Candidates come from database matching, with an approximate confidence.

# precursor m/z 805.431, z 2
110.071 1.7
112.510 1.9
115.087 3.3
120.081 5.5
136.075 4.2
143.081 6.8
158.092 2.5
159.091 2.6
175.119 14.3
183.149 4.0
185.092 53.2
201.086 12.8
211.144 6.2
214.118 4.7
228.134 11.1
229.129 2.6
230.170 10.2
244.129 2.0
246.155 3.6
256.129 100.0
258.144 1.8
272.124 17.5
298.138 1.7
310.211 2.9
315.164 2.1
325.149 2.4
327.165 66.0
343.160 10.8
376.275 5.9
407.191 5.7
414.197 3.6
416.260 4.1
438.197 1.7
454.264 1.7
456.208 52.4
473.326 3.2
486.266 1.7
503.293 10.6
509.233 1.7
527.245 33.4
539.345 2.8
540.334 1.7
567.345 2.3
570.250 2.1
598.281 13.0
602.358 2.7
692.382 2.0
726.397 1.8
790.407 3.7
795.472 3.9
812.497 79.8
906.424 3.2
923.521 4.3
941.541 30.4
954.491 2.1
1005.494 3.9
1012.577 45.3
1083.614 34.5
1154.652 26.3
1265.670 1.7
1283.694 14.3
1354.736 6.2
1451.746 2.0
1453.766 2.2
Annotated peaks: 175.119 -> y1 +R | 246.155 -> y2 +A | 416.260 -> y4 +GL | 503.293 -> y5 +S | 602.358 -> y6 +V | 812.497 -> y8 +PL | 941.541 -> y9 +E | 1012.577 -> y10 +A | 1083.614 -> y11 +A | 1154.652 -> y12 +A | 1283.694 -> y13 +E | 1354.736 -> y14 +A | 185.092 -> b2 +[Acetyl]-AA | 256.129 -> b3 +A | 327.165 -> b4 +A | 456.208 -> b5 +E | 527.245 -> b6 +A | 598.281 -> b7 +A | 158.092 -> y1-NH3 | 229.129 -> y2-NH3 | 486.266 -> y5-NH3 | 795.472 -> y8-NH3 | 923.521 -> y9-H2O | 438.197 -> b5-H2O | 509.233 -> b6-H2O | 228.134 -> a3 | 115.087 -> int(AA-CO) | 143.081 -> int(AA) | 183.149 -> int(PL-CO) | 201.086 -> int(AE) | 211.144 -> int(PL) | 214.118 -> int(AAA) | 244.129 -> int(VSG) | 258.144 -> int(SGL) | 272.124 -> int(AAE) | 298.138 -> int(AEP) | 310.211 -> int(PLV) | 343.160 -> int(AAAE) | 454.264 -> int(PLVSG) | 567.345 -> int(PLVSGL)
Putative IDs:
#1 [Acetyl]-AAAAEAAAEPLVSGLAR (confidence 0.99)
Mods: acetylation on the N-terminus; Calculated mass: 1608.8471 Da; Bonds covered: 13 of 16; Source protein: Serine/threonine-protein kinase 11-interacting protein (STK11IP, Q5F479); Species: Gallus gallus; Measured neutral mass: 1608.847 Da; Order taken from the database: A1-A2, P10-L11, G14-L15

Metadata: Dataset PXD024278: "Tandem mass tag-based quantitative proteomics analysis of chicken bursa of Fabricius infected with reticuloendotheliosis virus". Source organism: Gallus gallus. Bursa ground in liquid nitrogen, TCA/acetone precipitation, SDS lysis, trypsin digestion, TMT labelling and pooling, high-pH reversed-phase fractionation into 6 fractions; nanoLC (EASY-nLC 1000) Q Exactive Plus DDA. Sample details: strain: specific-pathogen-free chicken; material: bursa of Fabricius; fraction: 5. Protein digestion was performed with trypsin. Peptides were fragmented with HCD and the spectra were recorded on Q Exactive Plus.